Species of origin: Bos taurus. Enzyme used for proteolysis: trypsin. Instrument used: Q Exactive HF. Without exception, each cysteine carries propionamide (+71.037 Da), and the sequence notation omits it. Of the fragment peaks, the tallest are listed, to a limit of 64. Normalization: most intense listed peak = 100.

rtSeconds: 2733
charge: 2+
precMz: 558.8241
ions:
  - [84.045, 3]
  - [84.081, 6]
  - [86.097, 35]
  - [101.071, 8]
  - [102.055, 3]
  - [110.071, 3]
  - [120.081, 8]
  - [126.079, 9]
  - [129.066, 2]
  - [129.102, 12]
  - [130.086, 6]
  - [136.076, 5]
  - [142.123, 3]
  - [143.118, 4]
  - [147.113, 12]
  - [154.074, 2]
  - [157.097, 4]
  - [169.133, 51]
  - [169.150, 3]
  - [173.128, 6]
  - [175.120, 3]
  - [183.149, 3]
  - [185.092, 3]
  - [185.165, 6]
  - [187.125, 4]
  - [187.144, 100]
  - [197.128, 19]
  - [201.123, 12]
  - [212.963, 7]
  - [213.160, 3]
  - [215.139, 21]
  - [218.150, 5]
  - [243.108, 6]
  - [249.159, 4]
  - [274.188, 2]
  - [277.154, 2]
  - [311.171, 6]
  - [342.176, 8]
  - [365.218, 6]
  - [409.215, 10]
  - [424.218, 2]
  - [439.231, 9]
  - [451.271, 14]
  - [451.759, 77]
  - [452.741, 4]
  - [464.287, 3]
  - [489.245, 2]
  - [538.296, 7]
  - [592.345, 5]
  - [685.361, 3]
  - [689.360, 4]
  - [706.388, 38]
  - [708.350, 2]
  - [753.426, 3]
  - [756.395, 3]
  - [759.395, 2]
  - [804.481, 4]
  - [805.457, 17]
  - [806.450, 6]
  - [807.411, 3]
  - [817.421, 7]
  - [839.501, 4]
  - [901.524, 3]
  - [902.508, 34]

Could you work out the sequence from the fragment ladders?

Precursor m/z 558.8241, charge 2+, neutral mass 1115.634 Da.

The y ions, taken from the C-terminus, build up from water plus a proton (19.018):
y1 147.113: +128.095 = K
y2 218.150: +71.037 = A
y3 365.218: +147.068 = F
y4 464.287: +99.069 = V
y5 592.345: +128.058 = Q
y6 706.388: +114.043 = N
y7 805.457: +99.069 = V
y8 902.508: +97.051 = P
Remainder from the last y ion to MH+: 214.13 = possibly L/I + T (order not shown)

Together the steps give <214.13>PVNQVFAK, with each open stretch written as its mass.

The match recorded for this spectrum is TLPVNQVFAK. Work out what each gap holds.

TL weighs 214.132, for the gap of 214.13.
Peptide mass: 1115.634 Da (calculated).

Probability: 0.99
Annotated peaks:
187.144  a2
451.759  y8++
706.388  y6
86.097  immonium L/I
902.508  y8
215.139  b2
197.128  b2-H2O
805.457  y7
147.113  y1
201.123  y2-NH3
129.102  y1-H2O
439.231  internal PVNQ
120.081  immonium F
342.176  internal VNQ
101.071  immonium Q
538.296  internal PVNQV
365.218  y3
84.081  immonium K-NH3
311.171  internal PVN
130.086  y1-NH3
243.108  internal NQ
218.150  y2
592.345  y5
689.360  y6-NH3
84.045  immonium Q-NH3
464.287  y4
489.245  internal NQVF